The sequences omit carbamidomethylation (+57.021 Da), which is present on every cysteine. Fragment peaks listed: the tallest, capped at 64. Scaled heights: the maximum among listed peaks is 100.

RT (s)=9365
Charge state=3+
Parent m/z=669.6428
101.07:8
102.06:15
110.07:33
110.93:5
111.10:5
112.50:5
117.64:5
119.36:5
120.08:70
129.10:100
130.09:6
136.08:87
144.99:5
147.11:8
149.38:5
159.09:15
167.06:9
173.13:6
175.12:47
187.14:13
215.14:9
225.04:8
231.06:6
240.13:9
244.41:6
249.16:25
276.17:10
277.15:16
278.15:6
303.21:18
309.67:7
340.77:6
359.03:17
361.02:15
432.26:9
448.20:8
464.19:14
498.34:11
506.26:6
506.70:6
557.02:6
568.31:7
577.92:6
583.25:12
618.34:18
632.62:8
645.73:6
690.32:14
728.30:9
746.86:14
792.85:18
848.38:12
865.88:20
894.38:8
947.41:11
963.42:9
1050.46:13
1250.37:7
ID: IYFKEEFSDDDWEKR (confidence 99%)
Mods: none
Elemental formula: C92H127N21O30
Theoretical neutral mass: 2005.9058 Da
Mass error: +0.4 ppm
Matched intensity: 47%
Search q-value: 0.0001
From protein: Calreticulin (bma-crt-1, A0A0J9XSV8)
Organism: Brugia malayi
Precursor neutral mass: 2005.907 Da
Order taken from the database: F3-K4, E5-S8
Annotation:
y1: 175.12
y2: 303.21
y3: 432.26
y4: 618.34
y4^2: 309.67
y6: 848.38
y7: 963.42
y11^2: 728.30
y13^2: 865.88
y14^2: 947.41
b2: 277.15
a2: 249.16
internal DD: 231.06
internal FK: 276.17
immonium E: 102.06
immonium F: 120.08
immonium Y: 136.08
immonium W: 159.09

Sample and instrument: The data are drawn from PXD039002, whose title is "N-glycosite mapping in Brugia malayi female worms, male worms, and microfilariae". The sample is from Brugia malayi. Recorded for this sample: material: whole worms; time: adult male; treatment: PNGase F deglycosylation in 18O water; extract: total tryptic peptides (no enrichment). Peptides were produced with trypsin as the protease. MS instrument: Q Exactive.